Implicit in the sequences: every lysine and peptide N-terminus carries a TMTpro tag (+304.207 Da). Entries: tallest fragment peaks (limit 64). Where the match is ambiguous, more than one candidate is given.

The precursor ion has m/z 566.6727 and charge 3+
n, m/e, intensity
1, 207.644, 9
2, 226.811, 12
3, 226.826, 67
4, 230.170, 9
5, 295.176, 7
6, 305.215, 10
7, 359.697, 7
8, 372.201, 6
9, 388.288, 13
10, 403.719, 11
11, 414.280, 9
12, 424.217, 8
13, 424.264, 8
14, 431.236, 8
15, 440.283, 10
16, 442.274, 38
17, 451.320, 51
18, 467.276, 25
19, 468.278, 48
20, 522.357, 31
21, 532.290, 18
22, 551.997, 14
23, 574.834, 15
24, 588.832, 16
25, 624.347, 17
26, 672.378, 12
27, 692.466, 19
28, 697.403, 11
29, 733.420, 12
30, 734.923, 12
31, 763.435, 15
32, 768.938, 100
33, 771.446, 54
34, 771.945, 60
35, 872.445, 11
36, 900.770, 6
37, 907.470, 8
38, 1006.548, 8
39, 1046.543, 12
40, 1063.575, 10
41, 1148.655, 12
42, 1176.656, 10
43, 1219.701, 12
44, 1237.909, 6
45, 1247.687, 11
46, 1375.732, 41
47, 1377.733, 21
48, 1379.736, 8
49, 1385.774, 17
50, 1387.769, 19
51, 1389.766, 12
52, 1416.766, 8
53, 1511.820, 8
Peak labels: 305.215 -> tag ion, 403.719 -> b4 2+, 451.320 -> y1, 522.357 -> y2, 532.290 -> b7 2+, 588.832 -> b8 2+, 624.347 -> b9 2+, 692.466 -> y4, 907.470 -> b5, 1006.548 -> b6, 1046.543 -> b7-NH3, 1063.575 -> b7, 1148.655 -> a8, 1176.656 -> b8, 1219.701 -> a9, 1247.687 -> b9
Top candidate: DRTETVGLAK
Reliability: confident
PTMs: only the fixed ones
Theoretical neutral mass: 1696.9969 Da
Bond coverage: 6 of 9
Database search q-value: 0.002

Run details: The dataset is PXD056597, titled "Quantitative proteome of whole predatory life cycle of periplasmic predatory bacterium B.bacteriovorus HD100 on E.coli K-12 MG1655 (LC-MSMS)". The material is from Bdellovibrio bacteriovorus HD100. Experimental condition: strain: HD100 and K-12 MG1655; material: cell pellet; genotype: wild type; medium: Ca/HEPES buffer. enzyme=trypsin. Tandem mass spectra were obtained on Orbitrap Fusion Lumos.